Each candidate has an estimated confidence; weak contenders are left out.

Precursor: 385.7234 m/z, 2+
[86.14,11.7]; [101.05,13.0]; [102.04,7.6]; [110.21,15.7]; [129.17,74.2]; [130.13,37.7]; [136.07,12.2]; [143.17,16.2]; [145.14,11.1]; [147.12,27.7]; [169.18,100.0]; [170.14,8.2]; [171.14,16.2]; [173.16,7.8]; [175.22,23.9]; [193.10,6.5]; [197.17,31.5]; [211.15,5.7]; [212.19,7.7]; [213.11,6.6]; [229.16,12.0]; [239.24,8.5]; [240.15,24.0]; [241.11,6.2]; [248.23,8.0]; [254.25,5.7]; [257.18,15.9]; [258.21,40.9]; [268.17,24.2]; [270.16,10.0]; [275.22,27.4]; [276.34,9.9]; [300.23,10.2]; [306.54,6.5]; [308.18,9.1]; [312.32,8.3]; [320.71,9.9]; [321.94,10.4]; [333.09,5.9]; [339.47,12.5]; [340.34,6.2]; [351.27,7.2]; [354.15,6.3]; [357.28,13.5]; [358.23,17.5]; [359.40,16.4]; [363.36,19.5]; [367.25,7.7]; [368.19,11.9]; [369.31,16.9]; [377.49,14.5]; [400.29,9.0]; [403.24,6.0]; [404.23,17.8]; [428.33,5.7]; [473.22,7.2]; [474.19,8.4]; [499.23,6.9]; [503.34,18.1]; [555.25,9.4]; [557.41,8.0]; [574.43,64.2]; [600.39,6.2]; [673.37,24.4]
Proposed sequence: PVAVEQK
Probability: 99%
PTMs: none | Molecular formula: C34H59N9O11 | Precursor mass error: -1.5 ppm | Intensity explained: 49% | Cleavages seen: 6 of 6 | From protein: Spindle and kinetochore-associated protein 2 (SKA2, Q8WVK7) | Residues: 66-72 | Protein's organism: Homo sapiens | Measured neutral mass: 769.432 Da | Order not fixed by the main ion series: none
Peak labels:
y1 147.12
y2 275.22
y3 404.23
y4 503.34
y5 574.43
y6 673.37
b2 197.17
b3 268.17
b4 367.25
y1-H2O 129.17
y2-H2O 257.18
y2-NH3 258.21
y5-NH3 557.41
a2 169.18
a3 240.15

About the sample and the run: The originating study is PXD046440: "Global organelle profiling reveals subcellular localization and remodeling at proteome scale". Species in the dataset: Homo sapiens and Human coronavirus OC43. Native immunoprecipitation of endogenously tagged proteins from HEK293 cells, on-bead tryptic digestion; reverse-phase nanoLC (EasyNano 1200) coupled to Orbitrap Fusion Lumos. The protease used was trypsin. The peptide ions were fragmented by HCD; the mass spectrometer was Orbitrap Fusion Lumos. Fragment masses are of low resolution, good to about 0.5 m/z.